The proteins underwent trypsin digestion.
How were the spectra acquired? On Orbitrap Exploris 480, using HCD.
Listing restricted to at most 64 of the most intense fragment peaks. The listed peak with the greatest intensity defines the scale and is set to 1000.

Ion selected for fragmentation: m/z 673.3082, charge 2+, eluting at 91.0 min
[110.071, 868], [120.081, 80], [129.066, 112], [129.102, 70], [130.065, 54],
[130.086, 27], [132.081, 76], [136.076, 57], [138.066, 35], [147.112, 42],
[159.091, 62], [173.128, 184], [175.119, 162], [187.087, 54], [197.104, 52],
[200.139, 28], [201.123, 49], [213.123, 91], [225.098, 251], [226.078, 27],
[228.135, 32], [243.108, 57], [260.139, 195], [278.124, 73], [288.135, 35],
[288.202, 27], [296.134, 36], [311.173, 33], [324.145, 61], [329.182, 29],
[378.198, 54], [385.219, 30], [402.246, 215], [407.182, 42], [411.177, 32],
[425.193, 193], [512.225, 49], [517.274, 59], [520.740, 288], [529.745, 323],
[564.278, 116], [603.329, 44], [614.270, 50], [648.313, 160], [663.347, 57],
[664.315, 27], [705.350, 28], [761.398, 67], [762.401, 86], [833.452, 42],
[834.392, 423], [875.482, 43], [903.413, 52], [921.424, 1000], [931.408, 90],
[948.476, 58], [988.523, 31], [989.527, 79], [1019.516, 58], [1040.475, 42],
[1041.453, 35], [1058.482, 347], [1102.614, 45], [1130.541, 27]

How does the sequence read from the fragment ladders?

Precursor m/z = 673.3082, charge = 2+, neutral mass = 1344.602 Da.

y series (read from the C-terminus; start 19.018, water plus a proton):
y1 175.119: +156.101 = R
y2 288.202: +113.083 = L/I
y3 402.246: +114.044 = N
y4 517.274: +115.028 = D
y5 648.313: +131.039 = M
y6 834.392: +186.079 = W
y7 921.424: +87.032 = S
y8 1058.482: +137.058 = H
The whole peptide (MH+) lies 287.13 above the last y ion, matching a gap that could be M + R, or T + W

b series | from N-terminus | start H+ (1.007):
b2 288.135: +287.128 = a gap that could be M + R, or T + W
b3 425.193: +137.058 = H
b4 512.225: +87.032 = S

Together the steps give <287.128>HSWMDNLR, with each open stretch written as its mass. L is written for L/I.

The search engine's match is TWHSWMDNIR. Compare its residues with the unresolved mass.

TW accounts for the 287.128 gap (calc. 287.127).
The peptide's calculated mass is 1344.603 Da.

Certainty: 99%
Annotated peaks: y7 (921.424), H immonium (110.071), y6 (834.392), y8 (1058.482), y8++ (529.745), y8-H2O++ (520.740), int. HS (225.098), y3 (402.246), a2 (260.139), b3 (425.193), y1 (175.119), y5 (648.313), W immonium (159.091), int. WH (324.145), y4 (517.274), int. HS-CO (197.104), y7-H2O (903.413), y9-NH3++ (614.270), b4 (512.225), y8-H2O (1040.475), b3-H2O (407.182), b2 (288.135), y8-NH3 (1041.453), int. NI (228.135), int. WHS (411.177), y3-NH3 (385.219), int. NI-CO (200.139), y2 (288.202)